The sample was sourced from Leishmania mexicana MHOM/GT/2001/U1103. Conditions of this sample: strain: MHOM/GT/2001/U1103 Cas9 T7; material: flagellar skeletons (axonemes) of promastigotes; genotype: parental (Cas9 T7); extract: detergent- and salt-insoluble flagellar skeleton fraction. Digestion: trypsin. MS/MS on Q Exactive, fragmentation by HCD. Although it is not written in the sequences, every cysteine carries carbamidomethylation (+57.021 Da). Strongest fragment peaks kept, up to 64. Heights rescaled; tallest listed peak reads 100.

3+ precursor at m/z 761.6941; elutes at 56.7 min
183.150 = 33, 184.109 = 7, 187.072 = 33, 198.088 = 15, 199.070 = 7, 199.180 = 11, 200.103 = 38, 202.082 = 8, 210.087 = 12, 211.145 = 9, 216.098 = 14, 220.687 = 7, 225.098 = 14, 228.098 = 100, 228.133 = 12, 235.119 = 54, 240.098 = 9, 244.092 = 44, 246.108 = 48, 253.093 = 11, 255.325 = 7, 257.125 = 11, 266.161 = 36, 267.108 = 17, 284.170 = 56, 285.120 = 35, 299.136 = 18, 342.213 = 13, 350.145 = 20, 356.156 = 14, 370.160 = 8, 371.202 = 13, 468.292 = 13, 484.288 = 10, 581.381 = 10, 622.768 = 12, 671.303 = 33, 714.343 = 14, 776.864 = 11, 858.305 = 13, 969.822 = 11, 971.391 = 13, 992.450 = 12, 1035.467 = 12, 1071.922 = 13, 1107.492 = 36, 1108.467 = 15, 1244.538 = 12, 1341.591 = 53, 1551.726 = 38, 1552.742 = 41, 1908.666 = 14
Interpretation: SGTAGGTSIPLPHDFMDDLSHK, 0.90
Modified residues: none | Chemical formula: C98H151N27O34S | Calculated monoisotopic mass: 2282.0637 Da | Mass error: -1.4 ppm | Share of listed intensity explained: 61% | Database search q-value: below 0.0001 | From protein: Uncharacterized protein (LMXM_27_1220, E9AZ25) | Neutral mass: 2282.060 Da | Order taken from the database: S1-T3, A4-I9, P10-L11, H13-D14, F15-M16, H21-K22
Annotated peaks:
183.150  internal IP-CO
198.088  internal GGT-H2O
211.145  internal IP
216.098  internal GGT
225.098  internal SH
228.098  b3-H2O
235.119  internal PH
246.108  b3
253.093  internal HD
266.161  y2-H2O
284.170  y2
299.136  b4-H2O
350.145  internal PHD
356.156  b5-H2O
371.202  y3
484.288  y4
622.768  y10^2+
671.303  y11^2+
714.343  y6
992.450  y8
1244.538  y10
1341.591  y11
1551.726  y13
1552.742  y13 iso1